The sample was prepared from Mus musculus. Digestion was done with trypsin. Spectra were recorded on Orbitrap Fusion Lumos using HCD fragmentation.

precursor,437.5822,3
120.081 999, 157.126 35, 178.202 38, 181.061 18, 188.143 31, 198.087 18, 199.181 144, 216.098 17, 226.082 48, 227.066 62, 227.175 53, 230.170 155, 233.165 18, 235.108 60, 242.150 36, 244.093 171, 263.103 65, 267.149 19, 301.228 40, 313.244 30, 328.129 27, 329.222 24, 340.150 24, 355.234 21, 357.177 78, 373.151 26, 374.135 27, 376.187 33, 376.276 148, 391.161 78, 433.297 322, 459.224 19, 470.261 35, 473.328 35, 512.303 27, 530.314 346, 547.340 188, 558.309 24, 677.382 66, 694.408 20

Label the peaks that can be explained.
y1 +K(+229.16) 376.276, y2 +G 433.297, y3 +N 547.340, y4 +F 694.408, b2 +LL 227.175, b3 +Q 355.234, b4 +D 470.261, y3-NH3 530.314, y4-NH3 677.382, a2 199.181, QD-CO internal 216.098, DF-CO internal 235.108, LQ internal 242.150, QD internal 244.093, DF internal 263.103, LQD internal 357.177, QDF internal 391.161, imm. F 120.081, tag ion 230.170

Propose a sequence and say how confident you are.
LLQDFFNGK(+229.16) (very strong, 99%)

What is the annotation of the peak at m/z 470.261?
The m/z 470.261 peak is b4, meaning the first 4 residues (LLQD), charge 1+.

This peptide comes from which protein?
Heat shock cognate 71 kDa protein (Hspa8, P63017), residues 349 to 357 (shared; other genes: 2).

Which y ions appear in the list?
y1, y2, y3 and y4.

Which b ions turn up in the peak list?
b2, b3 and b4.